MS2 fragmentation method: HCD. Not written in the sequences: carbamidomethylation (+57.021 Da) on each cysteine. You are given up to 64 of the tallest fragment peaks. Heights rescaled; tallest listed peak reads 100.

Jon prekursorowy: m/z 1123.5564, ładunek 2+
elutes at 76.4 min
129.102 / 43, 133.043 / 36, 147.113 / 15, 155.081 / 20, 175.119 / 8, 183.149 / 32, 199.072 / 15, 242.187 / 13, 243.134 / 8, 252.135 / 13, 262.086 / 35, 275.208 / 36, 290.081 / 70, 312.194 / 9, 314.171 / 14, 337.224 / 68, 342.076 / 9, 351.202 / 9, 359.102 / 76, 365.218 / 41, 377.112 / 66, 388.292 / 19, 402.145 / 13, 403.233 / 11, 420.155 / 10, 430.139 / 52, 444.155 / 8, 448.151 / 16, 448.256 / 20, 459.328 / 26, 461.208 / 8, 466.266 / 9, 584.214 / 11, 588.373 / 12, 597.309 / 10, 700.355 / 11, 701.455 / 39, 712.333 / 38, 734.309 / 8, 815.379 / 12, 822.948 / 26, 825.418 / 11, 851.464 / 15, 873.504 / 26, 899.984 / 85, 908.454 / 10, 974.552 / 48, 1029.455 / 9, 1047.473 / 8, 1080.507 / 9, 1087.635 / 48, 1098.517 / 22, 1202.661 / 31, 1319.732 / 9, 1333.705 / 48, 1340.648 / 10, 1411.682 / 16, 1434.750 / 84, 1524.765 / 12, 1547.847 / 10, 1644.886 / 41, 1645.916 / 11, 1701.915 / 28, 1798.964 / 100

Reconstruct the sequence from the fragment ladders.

Precursor m/z = 1123.5564, charge = 2+, neutral mass = 2245.098 Da.

Here is the y series, read from the C-terminus and starting from water plus a proton (19.018):
y1 147.113: +128.095 = K
y2 275.208: +128.095 = K
y3 388.292: +113.084 = L/I
y4 459.328: +71.036 = A
y5 588.373: +129.045 = E
y6 701.455: +113.082 = L/I
y8 873.504: +172.049 = a mass that would fit D + G
y9 974.552: +101.048 = T
y10 1087.635: +113.083 = L/I
y11 1202.661: +115.026 = D
y12 1333.705: +131.044 = M
y13 1434.750: +101.045 = T
y14 1547.847: +113.097 = L/I
y15 1644.886: +97.039 = P
y16 1701.915: +57.029 = G
y17 1798.964: +97.049 = P
Spacing between the final y ion and MH+: 447.14 = unidentified residues

b ions in order from the N-terminus, measured from a proton (1.007):
b2 290.081: +289.074 = a mass that would fit C(+57.02) + E
b3 377.112: +87.031 = S
b4 448.151: +71.039 = A

Sequence with mass gaps: [289.074]SAPGPLTMDLT[172.049]LEALKK. L = Leu or Ile.

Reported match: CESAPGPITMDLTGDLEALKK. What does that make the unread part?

The gap of 289.074 is C[Carbamidomethyl]E, calculated 289.073.
The gap of 172.049 is GD, calculated 172.048.
The whole peptide comes to 2245.097 Da, against 2245.098 measured.

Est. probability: 0.99
Matched peaks:
mz,ion
129.10,y1-H2O
133.04,a1
147.11,y1
155.08,PG internal
242.19,LK internal
243.13,LE internal
252.14,PGP internal
262.09,a2
275.21,y2
290.08,b2
312.19,PIT internal
314.17,LEA internal
359.10,b3-H2O
365.22,PGPI internal
377.11,b3
388.29,y3
420.16,a4
430.14,b4-H2O
448.15,b4
459.33,y4
461.21,ITMD internal
466.27,PGPIT internal
584.21,b6-H2O
588.37,y5
597.31,PGPITM internal
701.46,y6
822.95,y15++
851.46,y16++
873.50,y8
899.98,y17++
974.55,y9
1087.64,y10
1202.66,y11
1333.71,y12
1434.75,y13
1547.85,y14
1644.89,y15
1701.92,y16
1798.96,y17